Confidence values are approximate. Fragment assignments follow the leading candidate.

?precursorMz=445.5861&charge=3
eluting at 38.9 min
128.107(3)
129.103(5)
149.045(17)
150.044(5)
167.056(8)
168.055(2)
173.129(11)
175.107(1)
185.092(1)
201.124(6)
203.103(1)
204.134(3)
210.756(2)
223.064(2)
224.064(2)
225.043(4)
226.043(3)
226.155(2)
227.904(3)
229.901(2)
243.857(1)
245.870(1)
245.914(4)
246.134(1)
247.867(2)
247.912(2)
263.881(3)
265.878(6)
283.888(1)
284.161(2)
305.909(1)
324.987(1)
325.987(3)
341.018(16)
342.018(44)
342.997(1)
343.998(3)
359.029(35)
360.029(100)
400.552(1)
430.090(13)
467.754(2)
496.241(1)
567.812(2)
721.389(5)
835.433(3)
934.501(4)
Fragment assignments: 204.134 y2 +GK, 496.241 y4 +YE, 721.389 y6 +PK, 835.433 y7 +N, 934.501 y8 +V, 467.754 y8^2, 567.812 y10^2 +TV, 201.124 b2 +VT, 129.103 y1-H2O, 284.161 b3-H2O, 173.129 a2
Putative peptide: VTTVVNPKYEGK (very likely)
Mass error: +9.2 ppm
Explained intensity: 13%
Cleavages seen: 6 of 11
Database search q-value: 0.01
Observed mass: 1333.736 Da
Stretches of unproven order: V1-T2, T3-V4, P7-K8, Y9-E10, G11-K12

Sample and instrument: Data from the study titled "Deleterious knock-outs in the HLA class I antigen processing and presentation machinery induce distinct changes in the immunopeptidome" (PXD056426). The sample was sourced from Homo sapiens. Sample conditions: strain: HAP1; material: cultured cells; extract: HLA class I immunopeptides (W6/32 immunoprecipitation). Protease: trypsin. Fragmentation by HCD; spectra measured on Q Exactive HF.